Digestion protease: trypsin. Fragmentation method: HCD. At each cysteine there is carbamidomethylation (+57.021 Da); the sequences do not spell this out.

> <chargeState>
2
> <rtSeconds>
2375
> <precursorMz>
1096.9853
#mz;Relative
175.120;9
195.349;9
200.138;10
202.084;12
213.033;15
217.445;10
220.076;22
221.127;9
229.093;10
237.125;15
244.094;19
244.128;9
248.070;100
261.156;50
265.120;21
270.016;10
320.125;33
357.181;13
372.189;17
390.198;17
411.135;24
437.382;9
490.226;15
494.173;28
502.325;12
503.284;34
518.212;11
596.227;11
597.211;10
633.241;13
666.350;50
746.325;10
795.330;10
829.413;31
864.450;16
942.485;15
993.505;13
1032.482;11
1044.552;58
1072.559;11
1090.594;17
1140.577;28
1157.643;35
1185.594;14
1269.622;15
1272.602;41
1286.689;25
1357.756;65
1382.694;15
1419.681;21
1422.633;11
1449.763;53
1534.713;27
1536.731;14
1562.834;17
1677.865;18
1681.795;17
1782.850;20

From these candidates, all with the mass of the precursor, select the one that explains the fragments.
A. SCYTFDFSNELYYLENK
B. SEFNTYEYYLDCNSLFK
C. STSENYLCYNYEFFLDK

Pick A, SCYTFDFSNELYYLENK. Ion matches (b and y): 14 for A, 0 for B and 0 for C.

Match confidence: very high
Peaks accounted for:
202.084	int SN
220.076	a2
237.125	int YT-CO
244.094	int NE
244.128	y2-NH3
248.070	b2
261.156	y2
265.120	int YT
357.181	int NEL
372.189	y3-H2O
390.198	y3
411.135	b3
494.173	b4-H2O
503.284	y4
666.350	y5
829.413	y6
942.485	y7
1185.594	y9
1272.602	y10
1419.681	y11
1534.713	y12
1681.795	y13
1782.850	y14
Probably mixed in: SSNDLDIYEIGLNEELLEK (2+), giving y4 502.325, y10 1157.643, y11 1286.689, y13 1562.834, y14 1677.865